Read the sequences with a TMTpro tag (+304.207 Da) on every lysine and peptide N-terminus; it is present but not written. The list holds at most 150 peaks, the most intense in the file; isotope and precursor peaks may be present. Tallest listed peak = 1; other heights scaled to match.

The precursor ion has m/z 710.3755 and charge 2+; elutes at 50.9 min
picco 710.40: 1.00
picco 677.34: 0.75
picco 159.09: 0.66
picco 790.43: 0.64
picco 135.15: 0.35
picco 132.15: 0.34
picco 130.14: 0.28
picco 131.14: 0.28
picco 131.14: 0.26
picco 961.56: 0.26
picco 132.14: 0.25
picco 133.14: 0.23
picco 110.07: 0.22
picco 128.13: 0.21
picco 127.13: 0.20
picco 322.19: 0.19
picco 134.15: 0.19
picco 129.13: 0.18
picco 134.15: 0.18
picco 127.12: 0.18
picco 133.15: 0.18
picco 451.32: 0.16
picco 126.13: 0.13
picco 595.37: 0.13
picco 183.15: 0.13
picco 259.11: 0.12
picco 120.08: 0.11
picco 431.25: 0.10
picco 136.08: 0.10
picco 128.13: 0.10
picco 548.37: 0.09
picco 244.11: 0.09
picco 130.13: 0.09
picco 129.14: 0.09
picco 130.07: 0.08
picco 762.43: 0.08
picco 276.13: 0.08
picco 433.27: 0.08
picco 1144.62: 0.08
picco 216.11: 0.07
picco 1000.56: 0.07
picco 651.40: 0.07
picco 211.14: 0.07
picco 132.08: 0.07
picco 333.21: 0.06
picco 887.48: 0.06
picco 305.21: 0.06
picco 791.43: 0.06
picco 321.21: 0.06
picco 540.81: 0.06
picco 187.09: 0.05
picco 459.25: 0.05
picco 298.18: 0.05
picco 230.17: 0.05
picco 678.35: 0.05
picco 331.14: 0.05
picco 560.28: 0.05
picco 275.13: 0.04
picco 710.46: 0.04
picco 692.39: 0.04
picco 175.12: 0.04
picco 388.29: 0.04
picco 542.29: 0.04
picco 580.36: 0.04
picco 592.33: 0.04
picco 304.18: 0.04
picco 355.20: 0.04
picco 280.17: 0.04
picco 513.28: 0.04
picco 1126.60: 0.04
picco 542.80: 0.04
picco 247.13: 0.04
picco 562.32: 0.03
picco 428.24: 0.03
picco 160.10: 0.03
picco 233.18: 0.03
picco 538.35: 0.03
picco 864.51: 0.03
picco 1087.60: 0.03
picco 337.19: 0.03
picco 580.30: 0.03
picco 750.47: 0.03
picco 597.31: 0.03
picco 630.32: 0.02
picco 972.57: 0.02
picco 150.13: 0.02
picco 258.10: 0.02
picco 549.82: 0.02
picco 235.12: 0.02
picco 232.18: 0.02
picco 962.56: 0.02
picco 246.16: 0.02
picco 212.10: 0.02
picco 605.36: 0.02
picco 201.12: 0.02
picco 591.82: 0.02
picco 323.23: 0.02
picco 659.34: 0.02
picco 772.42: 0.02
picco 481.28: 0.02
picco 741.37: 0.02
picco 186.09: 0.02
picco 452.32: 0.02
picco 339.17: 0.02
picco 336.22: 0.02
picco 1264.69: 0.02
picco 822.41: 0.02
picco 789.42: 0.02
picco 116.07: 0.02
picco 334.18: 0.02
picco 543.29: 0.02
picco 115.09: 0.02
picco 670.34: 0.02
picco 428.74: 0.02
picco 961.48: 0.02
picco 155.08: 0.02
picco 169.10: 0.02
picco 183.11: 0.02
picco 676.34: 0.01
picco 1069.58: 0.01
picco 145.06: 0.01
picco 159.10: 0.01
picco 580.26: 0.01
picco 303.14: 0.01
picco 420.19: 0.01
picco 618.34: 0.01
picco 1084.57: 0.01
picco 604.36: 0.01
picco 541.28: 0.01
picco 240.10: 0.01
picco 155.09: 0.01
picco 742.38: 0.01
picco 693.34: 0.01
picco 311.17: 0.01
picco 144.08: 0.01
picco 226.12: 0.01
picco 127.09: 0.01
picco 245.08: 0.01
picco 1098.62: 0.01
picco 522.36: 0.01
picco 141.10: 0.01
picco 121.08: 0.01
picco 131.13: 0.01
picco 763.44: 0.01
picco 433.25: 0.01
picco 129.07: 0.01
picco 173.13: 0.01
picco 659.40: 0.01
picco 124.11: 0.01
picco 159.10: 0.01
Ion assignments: 677.34 is b3, 159.09 is imm. W, 790.43 is b4, 135.15 is reporter, 132.15 is reporter, 130.14 is reporter, 131.14 is reporter, 131.14 is reporter, 132.14 is reporter, 133.14 is reporter, 128.13 is reporter, 127.13 is reporter, 134.15 is reporter, 129.13 is reporter, 134.15 is reporter, 127.12 is reporter, 133.15 is reporter, 126.13 is reporter, 128.13 is reporter, 130.13 is reporter, 129.14 is reporter, 762.43 is a4, 276.13 is y2, 433.27 is b1, 1144.62 is b8, 1000.56 is b6, 887.48 is b5, 305.21 is whole tag, 791.43 is b4 isotope, 298.18 is PIS internal, 678.35 is b3 isotope, 331.14 is SGW internal, 355.20 is PISG internal, 280.17 is PIS-H2O internal, 1126.60 is b8-H2O, 562.32 is b2, 160.10 is imm. W isotope, 1087.60 is b7, 630.32 is y6, 972.57 is a6, 772.42 is b4-H2O, 1069.58 is b7-H2O, 420.19 is y4, 541.28 is PISGW internal, 131.13 is reporter, 763.44 is a4 isotope
Proposed sequence: QEDIPISGWA (secure)
PTMs: only the fixed ones | Formula: C58[13C]7H99N13[15N]2O20 | Calculated monoisotopic mass: 1418.7366 Da | Error: -0.1 ppm | Bonds covered: 8 of 9 | Taxon: Mus musculus | Specificity: one end was not made by the enzyme

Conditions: Sample: Mus musculus. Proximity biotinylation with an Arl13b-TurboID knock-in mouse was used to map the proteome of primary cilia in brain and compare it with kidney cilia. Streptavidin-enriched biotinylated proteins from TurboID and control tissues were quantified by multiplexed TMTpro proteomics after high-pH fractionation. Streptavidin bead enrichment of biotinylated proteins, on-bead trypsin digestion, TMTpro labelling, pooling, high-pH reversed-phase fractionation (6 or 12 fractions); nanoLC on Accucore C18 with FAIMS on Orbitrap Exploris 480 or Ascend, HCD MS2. The digestion used trypsin. Tandem mass spectra were obtained by HCD.